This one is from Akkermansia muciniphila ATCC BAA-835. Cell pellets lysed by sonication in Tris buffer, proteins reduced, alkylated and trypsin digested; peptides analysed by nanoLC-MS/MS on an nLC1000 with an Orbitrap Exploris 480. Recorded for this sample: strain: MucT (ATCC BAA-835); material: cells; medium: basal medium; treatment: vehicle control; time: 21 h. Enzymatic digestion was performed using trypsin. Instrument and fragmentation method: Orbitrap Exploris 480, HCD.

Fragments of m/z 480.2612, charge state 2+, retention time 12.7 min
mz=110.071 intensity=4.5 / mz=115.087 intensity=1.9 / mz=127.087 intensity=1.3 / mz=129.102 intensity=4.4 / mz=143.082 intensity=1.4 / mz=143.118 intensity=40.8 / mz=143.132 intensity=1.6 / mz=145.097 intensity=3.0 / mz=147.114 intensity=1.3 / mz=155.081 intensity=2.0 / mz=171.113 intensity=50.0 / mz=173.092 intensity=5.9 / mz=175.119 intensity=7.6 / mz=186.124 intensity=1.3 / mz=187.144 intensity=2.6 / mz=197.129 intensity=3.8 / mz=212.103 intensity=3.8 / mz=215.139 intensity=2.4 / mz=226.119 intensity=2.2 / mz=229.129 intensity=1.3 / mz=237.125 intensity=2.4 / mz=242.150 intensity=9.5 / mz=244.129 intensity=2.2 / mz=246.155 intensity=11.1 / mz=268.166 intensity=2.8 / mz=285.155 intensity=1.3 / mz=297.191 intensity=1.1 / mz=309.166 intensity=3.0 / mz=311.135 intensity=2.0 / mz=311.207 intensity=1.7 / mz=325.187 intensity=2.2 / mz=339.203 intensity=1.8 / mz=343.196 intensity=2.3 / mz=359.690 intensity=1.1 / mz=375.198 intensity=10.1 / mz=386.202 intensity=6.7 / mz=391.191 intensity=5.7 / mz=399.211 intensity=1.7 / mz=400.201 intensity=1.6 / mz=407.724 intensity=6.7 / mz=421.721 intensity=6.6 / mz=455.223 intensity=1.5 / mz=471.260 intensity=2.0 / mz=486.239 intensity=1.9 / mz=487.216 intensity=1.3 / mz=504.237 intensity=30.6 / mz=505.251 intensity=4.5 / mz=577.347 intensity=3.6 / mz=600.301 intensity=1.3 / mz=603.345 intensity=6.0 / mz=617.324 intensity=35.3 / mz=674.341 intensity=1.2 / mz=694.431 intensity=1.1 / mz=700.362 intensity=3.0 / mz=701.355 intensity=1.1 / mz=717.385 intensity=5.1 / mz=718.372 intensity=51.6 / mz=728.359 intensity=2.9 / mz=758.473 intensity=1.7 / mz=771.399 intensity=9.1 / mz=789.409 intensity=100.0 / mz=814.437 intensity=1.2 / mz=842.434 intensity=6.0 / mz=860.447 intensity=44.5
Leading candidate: VAATLEEAR
Confidence: 0.99
Modified residues: none
Formula: C40H70N12O15
Calculated mass: 958.5084 Da
Error: -0.5 ppm
Explained intensity: 86%
Bonds covered: 8 of 8
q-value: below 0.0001
From protein: Phosphoribosylamine--glycine ligase (purD, B2UN65)
Residues: 122-130
Stretches of unproven order: none
Ions assigned:
175.119  y1
246.155  y2
375.198  y3
504.237  y4
617.324  y5
309.166  y5^2+
718.372  y6
359.690  y6^2+
789.409  y7
860.447  y8
171.113  b2
242.150  b3
343.196  b4
229.129  y2-NH3
487.216  y4-NH3
600.301  y5-NH3
700.362  y6-H2O
771.399  y7-H2O
386.202  y7-H2O^2+
842.434  y8-H2O
421.721  y8-H2O^2+
325.187  b4-H2O
143.118  a2
471.260  precursor-H2O^2+
115.087  internal AA-CO
143.082  internal AA
145.097  internal AT-CO
155.081  internal AT-H2O
173.092  internal AT
187.144  internal TL-CO
197.129  internal TL-H2O
215.139  internal TL
226.119  internal AAT-H2O
244.129  internal AAT